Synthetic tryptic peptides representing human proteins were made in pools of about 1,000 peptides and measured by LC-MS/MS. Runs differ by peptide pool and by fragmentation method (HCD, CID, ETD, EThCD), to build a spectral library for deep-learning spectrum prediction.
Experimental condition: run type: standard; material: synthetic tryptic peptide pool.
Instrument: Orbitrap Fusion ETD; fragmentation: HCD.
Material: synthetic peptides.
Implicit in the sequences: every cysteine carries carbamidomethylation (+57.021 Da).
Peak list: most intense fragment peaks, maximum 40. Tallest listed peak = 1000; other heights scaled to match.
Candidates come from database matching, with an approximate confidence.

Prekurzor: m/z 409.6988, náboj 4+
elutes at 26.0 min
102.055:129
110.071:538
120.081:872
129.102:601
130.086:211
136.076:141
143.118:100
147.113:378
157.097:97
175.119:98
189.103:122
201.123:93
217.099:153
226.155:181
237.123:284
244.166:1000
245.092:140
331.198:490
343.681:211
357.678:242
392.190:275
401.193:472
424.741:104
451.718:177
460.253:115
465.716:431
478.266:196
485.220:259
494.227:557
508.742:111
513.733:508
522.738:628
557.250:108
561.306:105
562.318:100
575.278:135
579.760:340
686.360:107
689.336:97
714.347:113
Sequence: HCRLFSEGGNFSPK - secure, 99%
Elemental formula: C71H106N22O21S | Share of listed intensity explained: 81% | Bonds covered: 9 of 13 | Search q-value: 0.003 | Residues whose order the peaks leave open: H1-F5
Annotation: 147.113 y1 +K; 244.166 y2 +P; 331.198 y3 +S; 478.266 y4 +F; 714.347 b5; 357.678 b5^2+; 401.193 b6^2+ +S; 465.716 b7^2+ +E; 494.227 b8^2+ +G; 522.738 b9^2+ +G; 579.760 b10^2+ +N; 129.102 y1-H2O; 130.086 y1-NH3; 226.155 y2-H2O; 157.097 y3-H2O^2+; 460.253 y4-H2O; 575.278 y5-NH3; 392.190 b6-H2O^2+; 485.220 b8-H2O^2+; 513.733 b9-H2O^2+; 686.360 a5; 102.055 immonium E; 110.071 immonium H; 120.081 immonium F